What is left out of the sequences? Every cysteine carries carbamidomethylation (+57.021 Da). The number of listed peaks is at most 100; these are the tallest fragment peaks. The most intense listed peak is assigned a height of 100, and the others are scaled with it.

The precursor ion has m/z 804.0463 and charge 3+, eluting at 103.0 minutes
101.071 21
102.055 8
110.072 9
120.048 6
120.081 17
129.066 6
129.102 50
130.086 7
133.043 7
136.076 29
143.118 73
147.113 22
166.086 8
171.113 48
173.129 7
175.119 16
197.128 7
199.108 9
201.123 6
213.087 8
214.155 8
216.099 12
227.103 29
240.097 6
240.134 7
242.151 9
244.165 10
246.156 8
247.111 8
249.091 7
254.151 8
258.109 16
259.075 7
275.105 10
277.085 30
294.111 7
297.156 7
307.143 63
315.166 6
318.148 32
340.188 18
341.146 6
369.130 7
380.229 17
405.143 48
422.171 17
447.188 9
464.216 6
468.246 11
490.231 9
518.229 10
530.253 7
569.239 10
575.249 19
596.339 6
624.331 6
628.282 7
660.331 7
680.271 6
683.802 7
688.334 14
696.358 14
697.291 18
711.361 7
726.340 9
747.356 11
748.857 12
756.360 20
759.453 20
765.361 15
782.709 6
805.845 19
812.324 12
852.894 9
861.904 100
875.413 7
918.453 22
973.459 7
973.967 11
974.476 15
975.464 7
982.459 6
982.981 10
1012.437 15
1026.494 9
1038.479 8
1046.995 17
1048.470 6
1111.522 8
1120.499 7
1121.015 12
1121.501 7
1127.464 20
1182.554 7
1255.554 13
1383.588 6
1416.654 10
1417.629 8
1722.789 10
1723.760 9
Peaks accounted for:
147.113 y(1)
307.143 y(2)
422.171 y(3)
569.239 y(4)
697.291 y(5)
812.324 y(6)
1012.437 y(8)
1127.464 y(9)
1255.554 y(10)
628.282 y(10) 2+
748.857 y(12) 2+
1722.789 y(14)
861.904 y(14) 2+
918.453 y(15) 2+
1046.995 y(17) 2+
1120.499 y(18) 2+
171.113 b(2)
318.148 b(3)
447.188 b(4)
575.249 b(5)
688.334 b(6)
129.102 y(1)-H2O
130.086 y(1)-NH3
405.143 y(3)-NH3
680.271 y(5)-NH3
683.802 y(11)-NH3 2+
852.894 y(14)-H2O 2+
973.459 y(16)-H2O 2+
973.967 y(16)-NH3 2+
1038.479 y(17)-NH3 2+
1111.522 y(18)-H2O 2+
254.151 b(3)-CH4SO
624.331 b(6)-CH4SO
143.118 a(2)
782.709 prec-CH4SO 3+
173.129 internal-SL-CO
199.108 internal-PE-CO
201.123 internal-SL
214.155 internal-QI-CO
227.103 internal-PE
240.097 internal-EQ-H2O
242.151 internal-QI
247.111 internal-VM(ox)
249.091 internal-M(ox)E-CO
258.109 internal-EQ
259.075 internal-M(ox)E-H2O
277.085 internal-M(ox)E
340.188 internal-IPE
468.246 internal-EQIP
518.229 internal-M(ox)EQI
596.339 internal-PEIQK
101.071 imm(Q)
102.055 imm(E)
120.081 imm(F)
133.043 imm(C(cam))
974.476 y(16)-NH3 2+ isotope
Suggested sequence: AVM(ox)EQIPEIQKDSLDQFDCK
Match probability: 0.99
Other contenders: none
Modified residues: oxidation on M3; Monoisotopic mass: 2409.1192 Da; Explained intensity: 70%; Source protein: Exportin-5 (XPO5, Q9HAV4); Protein positions: 1113-1132; Taxon: Homo sapiens; Observed mass: 2409.117 Da; Residues whose order the peaks leave open: A1-V2, P7-E8, I9-Q10, S13-L14

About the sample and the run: The sample comes from Homo sapiens. Proteolysis: trypsin. Fragmentation was done with HCD.